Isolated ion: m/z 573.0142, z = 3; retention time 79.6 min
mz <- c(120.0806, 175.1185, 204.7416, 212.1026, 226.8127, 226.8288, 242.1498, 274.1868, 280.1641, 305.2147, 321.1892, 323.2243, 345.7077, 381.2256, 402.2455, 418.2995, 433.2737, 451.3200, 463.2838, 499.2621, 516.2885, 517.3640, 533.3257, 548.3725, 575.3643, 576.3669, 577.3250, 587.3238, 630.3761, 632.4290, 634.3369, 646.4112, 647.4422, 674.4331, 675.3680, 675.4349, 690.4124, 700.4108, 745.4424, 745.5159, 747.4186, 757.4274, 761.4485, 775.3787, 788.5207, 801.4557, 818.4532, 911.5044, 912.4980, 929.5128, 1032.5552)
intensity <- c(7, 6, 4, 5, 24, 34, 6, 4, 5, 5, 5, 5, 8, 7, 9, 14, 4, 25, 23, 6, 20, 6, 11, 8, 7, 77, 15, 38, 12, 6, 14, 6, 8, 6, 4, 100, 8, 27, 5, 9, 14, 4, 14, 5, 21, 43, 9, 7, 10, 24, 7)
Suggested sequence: [TMTpro]-SALVIQTLANGAVR [99%]
Chemical formula: C69[13C]7H134N20[15N]2O22; Monoisotopic mass: 1716.0219 Da; Mass error: -0.6 ppm; Share of listed intensity explained: 58%; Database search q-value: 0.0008; Precursor neutral mass: 1716.021 Da; Order not shown by the fragments: S1-A2, G11-A12
Fragment ions: 675.4349 [b4]; 576.3669 [b3]; 801.4557 [y8]; 587.3238 [y6]; 700.4108 [y7]; 929.5128 [y9]; 463.2838 [b2]; 788.5207 [b5]; 516.2885 [y5]; 402.2455 [y4]; 647.4422 [a4]; 548.3725 [a3]; 381.2256 [y11 3+]; 911.5044 [y9-H2O]; 242.1498 [int(IQ)]; 499.2621 [y5-NH3]; 175.1185 [y1]; 305.2147 [intact tag]; 274.1868 [y2]

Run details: Enzyme used for proteolysis: trypsin. Instrument | Orbitrap Fusion Lumos.